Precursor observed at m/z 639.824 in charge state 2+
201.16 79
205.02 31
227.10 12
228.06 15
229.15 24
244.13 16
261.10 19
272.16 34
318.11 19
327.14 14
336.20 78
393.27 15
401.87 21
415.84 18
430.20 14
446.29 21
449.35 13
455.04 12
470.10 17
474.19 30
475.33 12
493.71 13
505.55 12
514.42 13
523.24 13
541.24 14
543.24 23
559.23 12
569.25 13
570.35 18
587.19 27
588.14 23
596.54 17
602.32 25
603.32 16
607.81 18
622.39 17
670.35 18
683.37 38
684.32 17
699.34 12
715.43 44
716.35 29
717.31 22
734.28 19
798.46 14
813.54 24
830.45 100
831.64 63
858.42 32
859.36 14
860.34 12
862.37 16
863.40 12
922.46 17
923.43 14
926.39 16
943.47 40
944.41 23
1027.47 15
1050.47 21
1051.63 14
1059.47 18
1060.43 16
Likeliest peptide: DIKPDNFLM(ox)GL [0.95]; DLKPDNFLM(ox)GL [0.05]
Chemical formula: C57H91N13O18S | Matched intensity: 37%
Peak labels (best match):
201.16 79 a(2)
205.02 31 ?
227.10 12 ?
228.06 15 ?
229.15 24 b(2)
244.13 16 ?
261.10 19 ?
272.16 34 ?
318.11 19 ?
327.14 14 ?
336.20 78 y(3)
393.27 15 ?
401.87 21 ?
415.84 18 ?
430.20 14 ?
446.29 21 ?
449.35 13 y(4)
455.04 12 ?
470.10 17 ?
474.19 30 ?
475.33 12 ?
493.71 13 ?
505.55 12 ?
514.42 13 ?
523.24 13 ?
541.24 14 ?
543.24 23 ?
559.23 12 ?
569.25 13 b(5)
570.35 18 ?
587.19 27 ?
588.14 23 ?
596.54 17 ?
602.32 25 ?
603.32 16 ?
607.81 18 ?
622.39 17 ?
670.35 18 ?
683.37 38 b(6)
684.32 17 b(6) isotope
699.34 12 ?
715.43 44 ?
716.35 29 ?
717.31 22 ?
734.28 19 ?
798.46 14 ?
813.54 24 ?
830.45 100 b(7)
831.64 63 b(7) isotope
858.42 32 ?
859.36 14 ?
860.34 12 ?
862.37 16 ?
863.40 12 ?
922.46 17 y(8)
923.43 14 ?
926.39 16 ?
943.47 40 b(8)
944.41 23 b(8) isotope
1027.47 15 ?
1050.47 21 y(9)
1051.63 14 y(9) isotope
1059.47 18 ?
1060.43 16 ?

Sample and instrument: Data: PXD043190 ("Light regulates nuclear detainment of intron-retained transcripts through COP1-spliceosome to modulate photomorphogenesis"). The sample originates from Arabidopsis thaliana. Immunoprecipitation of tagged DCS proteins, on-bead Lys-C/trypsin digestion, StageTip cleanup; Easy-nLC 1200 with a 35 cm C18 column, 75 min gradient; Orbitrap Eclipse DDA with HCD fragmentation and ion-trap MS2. The sample was digested using trypsin. Which fragmentation method? HCD. Fragments were measured at unit resolution, so match them within 0.5 m/z.